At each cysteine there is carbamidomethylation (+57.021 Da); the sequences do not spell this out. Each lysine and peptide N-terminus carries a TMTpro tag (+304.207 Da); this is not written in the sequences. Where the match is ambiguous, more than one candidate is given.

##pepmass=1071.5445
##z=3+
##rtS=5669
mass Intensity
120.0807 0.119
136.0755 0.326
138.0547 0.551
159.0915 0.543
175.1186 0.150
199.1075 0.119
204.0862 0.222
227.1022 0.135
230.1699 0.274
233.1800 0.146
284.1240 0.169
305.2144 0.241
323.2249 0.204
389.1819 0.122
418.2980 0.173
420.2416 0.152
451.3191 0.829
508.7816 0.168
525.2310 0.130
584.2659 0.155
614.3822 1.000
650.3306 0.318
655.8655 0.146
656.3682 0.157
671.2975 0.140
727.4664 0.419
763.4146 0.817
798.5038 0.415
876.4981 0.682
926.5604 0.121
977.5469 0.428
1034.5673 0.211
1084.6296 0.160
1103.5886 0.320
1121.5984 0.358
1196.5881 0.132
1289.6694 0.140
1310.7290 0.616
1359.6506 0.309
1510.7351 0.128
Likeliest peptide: N(deam)TEILTGSWSDQTYPEGTQAIYK isolated at M+1
P(correct): 85%
Mods: deamidation on N1; Formula: C131[13C]14H221N29[15N]4O48; Theoretical neutral mass: 3210.6218 Da; From protein: Complement factor H (CFH, P08603); Species: Homo sapiens; Order not shown by the fragments: T2-E3, W9-Y14, P15-E16, G17-T18
Matched peaks: 451.3191 [y1], 614.3822 [y2], 727.4664 [y3], 798.5038 [y4], 926.5604 [y5], 1084.6296 [y7], 1310.7290 [y9], 655.8655 [y9²⁺], 420.2416 [b1], 650.3306 [b3], 763.4146 [b4], 876.4981 [b5], 977.5469 [b6], 1034.5673 [b7], 1121.5984 [b8], 1103.5886 [b8-H2O], 1289.6694 [b9-H2O], 199.1075 [internal-PE-CO], 227.1022 [internal-PE], 284.1240 [internal-PEG], 584.2659 [internal-PEGTQA], 136.0755 [imm(Y)], 159.0915 [imm(W)], 305.2144 [intact tag], 656.3682 [y9²⁺ 13C]

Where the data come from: The biological source of the sample is Homo sapiens. Digestion protease: trypsin. The peptide ions were fragmented by HCD; the mass spectrometer was Orbitrap Exploris 480.